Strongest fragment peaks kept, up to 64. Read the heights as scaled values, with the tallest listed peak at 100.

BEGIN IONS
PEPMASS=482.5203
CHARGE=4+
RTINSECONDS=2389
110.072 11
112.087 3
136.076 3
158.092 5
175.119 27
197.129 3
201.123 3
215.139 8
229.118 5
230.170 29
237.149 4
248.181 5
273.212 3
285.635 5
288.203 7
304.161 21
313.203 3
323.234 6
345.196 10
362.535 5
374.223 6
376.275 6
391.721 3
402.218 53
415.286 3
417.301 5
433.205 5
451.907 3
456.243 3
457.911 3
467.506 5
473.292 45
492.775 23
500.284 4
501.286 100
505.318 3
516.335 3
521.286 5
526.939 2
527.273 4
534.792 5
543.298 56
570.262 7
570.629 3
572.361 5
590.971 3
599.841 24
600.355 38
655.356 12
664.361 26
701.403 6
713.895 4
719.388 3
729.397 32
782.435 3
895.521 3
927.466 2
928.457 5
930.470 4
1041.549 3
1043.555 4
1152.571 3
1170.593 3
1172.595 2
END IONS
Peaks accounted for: [(175.119, "y1"), (304.161, "y2"), (433.205, "y3"), (570.262, "y4"), (285.635, "y4^2+"), (492.775, "y6^2+"), (543.298, "y7^2+"), (362.535, "y7^3+"), (599.841, "y8^2+"), (664.361, "y9^2+"), (713.895, "y10^2+"), (345.196, "b1"), (402.218, "b2"), (501.286, "b3"), (600.355, "b4"), (729.397, "b5"), (158.092, "y1-NH3"), (655.356, "y9-H2O^2+"), (374.223, "a2"), (473.292, "a3"), (572.361, "a4"), (701.403, "a5"), (197.129, "internal IT-H2O"), (201.123, "internal VE-CO"), (215.139, "internal IT"), (229.118, "internal VE"), (415.286, "internal GK(tmt)"), (516.335, "internal TGK(tmt)"), (110.072, "imm. H"), (112.087, "imm. R-NH3"), (230.170, "cleaved tag")]
Sequences that fit:
1) (tmt)-DGVVEITGK(tmt)HEER - very strong
Chemical formula: C77[13C]8H141N21[15N]2O27; Calculated mass: 1926.0576 Da; Precursor error: -2.9 ppm; Intensity explained: 83%; Backbone bonds with an ion: 11 of 12; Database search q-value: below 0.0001; Protein: Heat shock protein beta-1 (HSPB1, A0A3Q2GTN6); Location: 119-131; Measured neutral mass: 1926.052 Da; Order taken from the database: G8-K9

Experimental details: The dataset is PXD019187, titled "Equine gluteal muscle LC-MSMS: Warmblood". Sample: Equus caballus. Sample details: strain: Warmblood; material: gluteus medius muscle; mixed groups: myofibrillar myopathy and control horses in one TMT10 set; extract: RIPA buffer protein extract, tryptic peptides. Protease used: trypsin. Measurements were performed with Q Exactive HF as the instrument.